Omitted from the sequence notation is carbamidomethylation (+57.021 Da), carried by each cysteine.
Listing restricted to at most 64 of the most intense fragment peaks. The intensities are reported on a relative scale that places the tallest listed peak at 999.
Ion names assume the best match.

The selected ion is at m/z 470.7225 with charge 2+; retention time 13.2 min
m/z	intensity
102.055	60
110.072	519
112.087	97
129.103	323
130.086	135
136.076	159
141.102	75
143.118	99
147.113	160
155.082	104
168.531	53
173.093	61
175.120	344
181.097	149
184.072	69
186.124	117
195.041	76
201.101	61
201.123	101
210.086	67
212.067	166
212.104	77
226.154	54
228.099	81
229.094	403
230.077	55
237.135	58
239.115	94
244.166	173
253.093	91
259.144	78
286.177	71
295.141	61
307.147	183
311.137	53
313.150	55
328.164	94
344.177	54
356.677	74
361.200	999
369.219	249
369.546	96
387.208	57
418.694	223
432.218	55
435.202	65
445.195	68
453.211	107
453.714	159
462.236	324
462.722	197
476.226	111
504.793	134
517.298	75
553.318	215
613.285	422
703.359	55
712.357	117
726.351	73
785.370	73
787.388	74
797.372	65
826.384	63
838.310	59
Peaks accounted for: {"175.120": "y1", "361.200": "y2", "476.226": "y3", "613.285": "y4", "307.147": "y4++", "712.357": "y5", "356.677": "y5++", "229.094": "b2", "328.164": "b3", "344.177": "y2-NH3", "212.067": "b2-NH3", "311.137": "b3-NH3", "201.101": "a2", "237.135": "internal-VH", "253.093": "internal-HD", "110.072": "immonium H", "112.087": "immonium R-NH3"}
Call: NNVHDWR (firm, 99%)
Chemical formula: C40H57N15O12 | Monoisotopic mass: 939.4311 Da | Mass error: -0.7 ppm | Bond coverage: 5 of 6 | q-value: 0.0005 | Protein match: Acrosin (ACR, P10323) | Species: Homo sapiens | Measured neutral mass: 939.430 Da | Order not shown by the fragments: none

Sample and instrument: The analysed material came from Homo sapiens. Sample details: material: sperm; extract: acid-extracted protamines, gel bands of protamine 1 and 2. Proteolysis: trypsin. Acquisition instrument: Orbitrap Fusion Lumos.